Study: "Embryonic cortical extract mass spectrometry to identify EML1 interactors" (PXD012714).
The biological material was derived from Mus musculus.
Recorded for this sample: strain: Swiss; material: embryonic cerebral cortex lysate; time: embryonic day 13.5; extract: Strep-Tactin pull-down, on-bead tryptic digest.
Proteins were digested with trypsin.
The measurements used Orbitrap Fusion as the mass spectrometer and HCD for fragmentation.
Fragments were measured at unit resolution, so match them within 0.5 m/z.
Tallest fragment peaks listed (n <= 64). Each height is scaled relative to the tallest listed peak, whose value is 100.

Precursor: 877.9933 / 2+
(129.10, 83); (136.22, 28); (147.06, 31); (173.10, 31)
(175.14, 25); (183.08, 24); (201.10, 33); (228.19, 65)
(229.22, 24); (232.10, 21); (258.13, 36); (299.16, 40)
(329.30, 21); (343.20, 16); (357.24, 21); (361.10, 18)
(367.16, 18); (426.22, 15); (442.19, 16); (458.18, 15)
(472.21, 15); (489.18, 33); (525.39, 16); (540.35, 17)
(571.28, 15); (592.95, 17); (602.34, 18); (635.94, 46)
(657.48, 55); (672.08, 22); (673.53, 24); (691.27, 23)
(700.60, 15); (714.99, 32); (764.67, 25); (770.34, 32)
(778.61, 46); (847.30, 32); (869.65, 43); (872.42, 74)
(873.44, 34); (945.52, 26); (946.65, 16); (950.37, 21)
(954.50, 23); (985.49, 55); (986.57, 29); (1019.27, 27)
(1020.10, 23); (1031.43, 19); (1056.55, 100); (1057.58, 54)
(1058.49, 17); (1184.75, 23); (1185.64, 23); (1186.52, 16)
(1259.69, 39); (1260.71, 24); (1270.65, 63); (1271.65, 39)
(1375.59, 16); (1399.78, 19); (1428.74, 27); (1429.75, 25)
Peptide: GGLVDEKALAQALKEGR (secure)
Precursor error: +1.9 ppm | Cleavages seen: 14 of 16 | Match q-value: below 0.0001 | Order not fixed by the main ion series: G1-L3
Assignments: 175.14 [y1]; 228.19 [b3]; 232.10 [y2]; 299.16 [a4]; 343.20 [y3-H2O]; 361.10 [y3]; 442.19 [b5]; 472.21 [y4-NH3]; 489.18 [y4]; 571.28 [b6]; 592.95 [y11++]; 602.34 [y5]; 657.48 [y12++]; 673.53 [y6]; 714.99 [y13++]; 770.34 [b8]; 872.42 [y8]; 873.44 [y8 isotope]; 954.50 [b10]; 985.49 [y9]; 986.57 [y9 isotope]; 1056.55 [y10]; 1057.58 [y10 isotope]; 1184.75 [y11]; 1428.74 [y13]; 1429.75 [y13 isotope]